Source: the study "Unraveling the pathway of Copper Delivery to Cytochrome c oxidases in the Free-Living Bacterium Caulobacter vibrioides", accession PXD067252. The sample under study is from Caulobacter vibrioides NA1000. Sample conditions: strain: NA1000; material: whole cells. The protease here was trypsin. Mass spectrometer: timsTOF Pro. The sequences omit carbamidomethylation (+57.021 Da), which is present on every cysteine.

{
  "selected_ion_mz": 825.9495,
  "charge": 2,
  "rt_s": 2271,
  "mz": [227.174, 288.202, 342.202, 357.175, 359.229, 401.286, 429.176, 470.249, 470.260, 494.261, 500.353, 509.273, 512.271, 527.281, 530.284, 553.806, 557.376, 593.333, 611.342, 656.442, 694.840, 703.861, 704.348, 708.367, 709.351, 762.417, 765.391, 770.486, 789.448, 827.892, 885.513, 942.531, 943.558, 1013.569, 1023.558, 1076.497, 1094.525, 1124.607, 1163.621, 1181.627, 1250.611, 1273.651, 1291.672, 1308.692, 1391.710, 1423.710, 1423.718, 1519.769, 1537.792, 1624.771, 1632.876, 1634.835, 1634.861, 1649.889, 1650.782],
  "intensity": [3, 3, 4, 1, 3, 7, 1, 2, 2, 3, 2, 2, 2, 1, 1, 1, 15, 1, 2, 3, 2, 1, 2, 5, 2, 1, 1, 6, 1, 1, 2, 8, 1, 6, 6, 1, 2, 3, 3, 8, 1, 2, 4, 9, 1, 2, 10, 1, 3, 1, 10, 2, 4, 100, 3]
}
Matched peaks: 288.202 y2, 401.286 y3, 500.353 y4, 557.376 y5, 656.442 y6, 770.486 y7, 885.513 y8, 942.531 y9, 1013.569 y10, 1124.607 y11, 1181.627 y12, 1537.792 y15, 227.174 b2, 342.202 b3, 470.260 b4, 527.281 b5, 709.351 b7, 1250.611 b13, 553.806 y11-H2O++, 1163.621 y12-H2O, 1291.672 y13-H2O, 703.861 y14-H2O++, 704.348 y14-NH3++, 1519.769 y15-H2O, 509.273 b5-H2O, 1076.497 b11-H2O, 357.175 int LDQ
Rank 1: LLDQGQ(-17.03)AGDNVGVLLR
Probability: 90%
PTMs: ammonia loss on Q6 | Mass error: +6.5 ppm | Share of listed intensity explained: 35% | Backbone bonds with an ion: 14 of 15 | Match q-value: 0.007 | Protein match: Elongation factor Tu (tufA, Q99QM0)